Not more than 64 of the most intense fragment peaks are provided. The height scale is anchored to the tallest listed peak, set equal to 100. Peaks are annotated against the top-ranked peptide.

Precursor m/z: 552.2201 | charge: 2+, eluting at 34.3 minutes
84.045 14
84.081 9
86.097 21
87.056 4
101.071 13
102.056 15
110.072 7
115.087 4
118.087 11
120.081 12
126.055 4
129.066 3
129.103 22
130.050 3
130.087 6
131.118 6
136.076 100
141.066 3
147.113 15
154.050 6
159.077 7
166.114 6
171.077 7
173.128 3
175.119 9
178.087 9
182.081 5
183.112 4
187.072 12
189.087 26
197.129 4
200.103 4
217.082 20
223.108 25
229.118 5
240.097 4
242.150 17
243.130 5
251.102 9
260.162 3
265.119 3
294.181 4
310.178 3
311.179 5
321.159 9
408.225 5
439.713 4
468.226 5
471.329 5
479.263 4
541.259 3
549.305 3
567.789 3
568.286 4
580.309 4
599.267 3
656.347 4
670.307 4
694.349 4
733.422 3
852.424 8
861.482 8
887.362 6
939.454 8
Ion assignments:
ion	m/z
y1+ +K	147.113
y2+ +C(+71.04)	321.159
y3+ +F	468.226
y4+ +M	599.267
y5+ +A	670.307
y7+ +GC(+57.02)	887.362
b2+ +SE	217.082
y1-H2O+	129.103
y1-NH3+	130.087
a2+	189.087
Imm-E-H2O	84.045
Imm-K-NH3	84.081
Imm-E	102.056
Imm-F	120.081
Candidates:
1. SEGC(+57.02)AMFC(+71.04)K (moderate)

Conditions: Biological source: Ectocarpus siliculosus. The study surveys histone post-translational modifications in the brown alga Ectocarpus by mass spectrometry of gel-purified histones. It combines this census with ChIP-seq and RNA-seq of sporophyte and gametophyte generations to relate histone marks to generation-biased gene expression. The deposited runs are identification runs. Conditions of this sample: strain: Ec32; material: histones from isolated nuclei; extract: acid-extracted histones, SDS-PAGE gel band, protease digest. Cleaved with trypsin. MS/MS on Q Exactive HF-X, fragmentation by HCD.